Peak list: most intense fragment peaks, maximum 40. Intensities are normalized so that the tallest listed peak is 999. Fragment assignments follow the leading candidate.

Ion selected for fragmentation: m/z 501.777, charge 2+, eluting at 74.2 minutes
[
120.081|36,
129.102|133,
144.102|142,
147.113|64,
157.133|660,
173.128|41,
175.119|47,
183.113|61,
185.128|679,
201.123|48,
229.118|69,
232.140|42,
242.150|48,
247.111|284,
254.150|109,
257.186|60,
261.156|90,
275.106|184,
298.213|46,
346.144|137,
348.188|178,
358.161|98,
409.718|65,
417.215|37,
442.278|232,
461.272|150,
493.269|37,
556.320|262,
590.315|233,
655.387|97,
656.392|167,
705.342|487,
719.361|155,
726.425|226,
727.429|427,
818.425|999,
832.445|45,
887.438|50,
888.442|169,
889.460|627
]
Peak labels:
147.113: y1
261.156: y2
348.188: y3
461.272: y4
590.315: y5
705.342: y6
818.425: y7
409.718: y7(2+)
889.460: y8
185.128: b2
298.213: b3
129.102: y1-18
157.133: a2
493.269: precursor-17(2+)
173.128: int LS-28
183.113: int LS-18
201.123: int LS
229.118: int LD
358.161: int LDE
Candidate peptides:
#1 IALDELSNK: almost certain
Molecular formula: C43H75N11O16
Monoisotopic mass: 1001.5393 Da
Bond coverage: 8 of 8
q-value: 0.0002
Source protein: Phosphoenolpyruvate carboxykinase (ATP) (pckA, C0D045)
Position in protein: 101-109
Species: [Clostridium] asparagiforme
Observed mass: 1001.539 Da
Residues the ladder does not order: none

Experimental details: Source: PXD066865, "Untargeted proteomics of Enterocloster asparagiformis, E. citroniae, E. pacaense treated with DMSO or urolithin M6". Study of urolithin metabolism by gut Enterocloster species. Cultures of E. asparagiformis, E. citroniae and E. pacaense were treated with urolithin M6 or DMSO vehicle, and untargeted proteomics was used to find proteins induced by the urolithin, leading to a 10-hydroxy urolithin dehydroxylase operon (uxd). Sample conditions: material: cell lysate; treatment: vehicle (DMSO); time: 4 h. Proteolytic enzyme: trypsin. MS/MS acquired on Orbitrap Fusion.